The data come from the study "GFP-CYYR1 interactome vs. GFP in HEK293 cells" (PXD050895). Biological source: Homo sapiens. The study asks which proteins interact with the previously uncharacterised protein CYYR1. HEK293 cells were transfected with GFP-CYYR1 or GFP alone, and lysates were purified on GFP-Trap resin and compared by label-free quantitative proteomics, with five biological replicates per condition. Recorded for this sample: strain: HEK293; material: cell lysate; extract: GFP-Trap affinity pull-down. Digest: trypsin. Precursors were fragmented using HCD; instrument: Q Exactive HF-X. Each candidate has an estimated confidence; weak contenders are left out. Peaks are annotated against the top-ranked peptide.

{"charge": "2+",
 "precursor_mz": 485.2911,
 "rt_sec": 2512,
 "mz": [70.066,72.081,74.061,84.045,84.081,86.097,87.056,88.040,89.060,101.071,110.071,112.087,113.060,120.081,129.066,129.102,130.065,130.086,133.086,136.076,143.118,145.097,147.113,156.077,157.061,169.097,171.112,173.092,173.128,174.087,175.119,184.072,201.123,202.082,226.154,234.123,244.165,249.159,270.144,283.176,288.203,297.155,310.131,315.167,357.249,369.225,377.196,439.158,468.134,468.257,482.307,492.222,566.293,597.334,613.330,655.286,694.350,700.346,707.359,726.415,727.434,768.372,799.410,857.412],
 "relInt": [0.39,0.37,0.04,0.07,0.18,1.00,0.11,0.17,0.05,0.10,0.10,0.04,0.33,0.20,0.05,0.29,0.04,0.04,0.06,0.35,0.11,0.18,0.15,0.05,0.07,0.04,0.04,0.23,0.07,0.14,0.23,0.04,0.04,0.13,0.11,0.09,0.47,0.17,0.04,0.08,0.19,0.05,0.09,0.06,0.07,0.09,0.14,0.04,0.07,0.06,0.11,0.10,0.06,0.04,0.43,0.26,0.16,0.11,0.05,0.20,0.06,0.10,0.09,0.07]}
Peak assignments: 70.066: immonium P | 84.081: immonium K-NH3 | 86.097: immonium L/I | 88.040: immonium D | 112.087: immonium R-NH3 | 129.102: y1-H2O | 130.086: y1-NH3 | 147.113: y1 | 226.154: y2-H2O | 244.165: y2 | 357.249: y3 | 613.330: b5 | 726.415: b6
Hits:
  RDIIDIPK, 90%
Modified residues: none | Formula: C43H76N12O13 | Calculated mass: 968.5655 Da | Precursor error: +2.2 ppm | Intensity explained: 39% | Bond coverage: 3 of 7 | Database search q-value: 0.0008 | Precursor neutral mass: 968.568 Da
Probable second peptide in the scan: NSLYDMAR, 2+, precursor 485.23. Ions: 175.119: y1 | 202.082: b2 | 315.167: b3 | 377.196: y3 | 492.222: y4 | 655.286: y5 | 768.372: y6